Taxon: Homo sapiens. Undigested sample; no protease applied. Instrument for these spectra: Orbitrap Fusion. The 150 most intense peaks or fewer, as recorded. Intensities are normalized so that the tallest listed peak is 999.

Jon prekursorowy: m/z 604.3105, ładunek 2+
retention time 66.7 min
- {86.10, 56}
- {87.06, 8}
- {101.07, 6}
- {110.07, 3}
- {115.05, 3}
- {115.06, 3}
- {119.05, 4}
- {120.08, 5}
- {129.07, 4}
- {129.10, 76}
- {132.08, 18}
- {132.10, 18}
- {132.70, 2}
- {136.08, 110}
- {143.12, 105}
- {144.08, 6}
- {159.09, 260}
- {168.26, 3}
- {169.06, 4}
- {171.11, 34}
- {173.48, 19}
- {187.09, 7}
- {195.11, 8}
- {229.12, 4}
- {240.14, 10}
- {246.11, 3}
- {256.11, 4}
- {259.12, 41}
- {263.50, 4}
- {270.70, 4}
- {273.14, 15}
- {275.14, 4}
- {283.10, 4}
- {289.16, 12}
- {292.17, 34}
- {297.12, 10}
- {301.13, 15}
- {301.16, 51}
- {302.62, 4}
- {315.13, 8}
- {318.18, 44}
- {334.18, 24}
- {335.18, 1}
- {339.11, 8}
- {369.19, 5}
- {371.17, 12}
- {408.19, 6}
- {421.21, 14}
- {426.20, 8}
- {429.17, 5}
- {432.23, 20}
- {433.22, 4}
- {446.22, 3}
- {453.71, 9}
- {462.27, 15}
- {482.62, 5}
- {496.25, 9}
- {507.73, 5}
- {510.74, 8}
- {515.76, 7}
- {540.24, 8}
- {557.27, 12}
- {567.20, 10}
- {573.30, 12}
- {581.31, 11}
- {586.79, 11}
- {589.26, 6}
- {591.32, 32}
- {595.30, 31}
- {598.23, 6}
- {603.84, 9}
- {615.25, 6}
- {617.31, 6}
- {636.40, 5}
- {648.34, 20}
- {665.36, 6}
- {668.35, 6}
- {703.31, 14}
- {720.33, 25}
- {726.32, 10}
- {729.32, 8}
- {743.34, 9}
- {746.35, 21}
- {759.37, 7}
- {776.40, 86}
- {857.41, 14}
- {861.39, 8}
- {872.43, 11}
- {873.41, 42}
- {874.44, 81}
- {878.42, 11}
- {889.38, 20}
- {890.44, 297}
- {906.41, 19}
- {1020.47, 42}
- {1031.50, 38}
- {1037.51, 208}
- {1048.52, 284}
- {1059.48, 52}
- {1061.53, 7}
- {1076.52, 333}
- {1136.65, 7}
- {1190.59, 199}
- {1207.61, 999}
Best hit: GLYKEGQNWL, probability 0.99
Chemical formula: C56H82N14O16 | Calculated mass: 1206.6033 Da | Share of listed intensity explained: 80% | Bonds covered: 8 of 9 | Protein match: Signal peptidase complex catalytic subunit SEC11C (SEC11C, Q9BY50) | Protein's organism: Homo sapiens | Measured neutral mass: 1206.606 Da
Fragment assignments:
L/I immonium: 86.10
N immonium: 87.06
Q immonium: 101.07
y1: 132.10
Y immonium: 136.08
a2: 143.12
W immonium: 159.09
b2: 171.11
int(NW-CO): 273.14
int(YK): 292.17
int(EGQ-H2O): 297.12
int(NW): 301.13
int(EGQ): 315.13
y2: 318.18
b3: 334.18
b3 isotope: 335.18
int(YKE): 421.21
int(EGQN): 429.17
y3: 432.23
b4: 462.27
y8-NH3++: 510.74
b5-H2O: 573.30
b5: 591.32
prec-H2O++: 595.30
y5: 617.31
b6: 648.34
y6-NH3: 729.32
y6: 746.35
b7-NH3: 759.37
b7: 776.40
y7-NH3: 857.41
b8-H2O: 872.43
b8-NH3: 873.41
y7: 874.44
b8: 890.44
y8-NH3: 1020.47
y8: 1037.51
a9: 1048.52
b9-NH3: 1059.48
b9: 1076.52
prec: 1207.61